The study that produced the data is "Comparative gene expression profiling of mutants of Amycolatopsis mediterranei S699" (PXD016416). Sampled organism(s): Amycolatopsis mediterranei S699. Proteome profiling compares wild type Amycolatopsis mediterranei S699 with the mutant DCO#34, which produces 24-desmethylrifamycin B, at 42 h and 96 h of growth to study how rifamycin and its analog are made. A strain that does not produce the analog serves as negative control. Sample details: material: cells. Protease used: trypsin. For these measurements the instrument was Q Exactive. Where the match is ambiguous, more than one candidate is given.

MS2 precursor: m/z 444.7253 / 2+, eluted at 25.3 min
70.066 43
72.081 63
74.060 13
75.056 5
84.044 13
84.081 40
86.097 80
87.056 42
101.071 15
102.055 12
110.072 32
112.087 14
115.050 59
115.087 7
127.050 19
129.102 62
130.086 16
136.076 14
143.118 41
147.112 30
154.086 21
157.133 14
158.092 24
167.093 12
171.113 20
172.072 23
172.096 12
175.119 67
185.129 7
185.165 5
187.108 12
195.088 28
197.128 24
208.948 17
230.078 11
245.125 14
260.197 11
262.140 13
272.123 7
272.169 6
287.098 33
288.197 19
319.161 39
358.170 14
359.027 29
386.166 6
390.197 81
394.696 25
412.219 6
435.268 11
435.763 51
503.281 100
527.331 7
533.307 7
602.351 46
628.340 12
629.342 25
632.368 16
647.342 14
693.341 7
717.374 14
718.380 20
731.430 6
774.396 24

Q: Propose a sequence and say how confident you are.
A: GGGDVLAGDK - 99%

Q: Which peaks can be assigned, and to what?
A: 147.112 [y1] | 262.140 [y2] | 319.161 [y3] | 390.197 [y4] | 503.281 [y5] | 602.351 [y6] | 717.374 [y7] | 774.396 [y8] | 115.050 [b2] | 172.072 [b3] | 287.098 [b4] | 386.166 [b5] | 129.102 [y1-H2O] | 130.086 [y1-NH3] | 87.056 [a2] | 358.170 [a5] | 157.133 [int(LA-CO)] | 185.129 [int(LA)] | 230.078 [int(GGD)] | 272.123 [int(GDV)] | 72.081 [imm. V] | 84.081 [imm. K-NH3] | 86.097 [imm. L/I]

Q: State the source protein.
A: Alanine--tRNA ligase (alaS, A0A9R0NV71), residues 385 to 394.

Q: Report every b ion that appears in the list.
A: b2, b3, b4 and b5.

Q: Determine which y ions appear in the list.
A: y1, y2, y3, y4, y5, y6, y7 and y8.

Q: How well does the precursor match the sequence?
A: From the calculated m/z, 444.7247, an error of +1.3 ppm follows.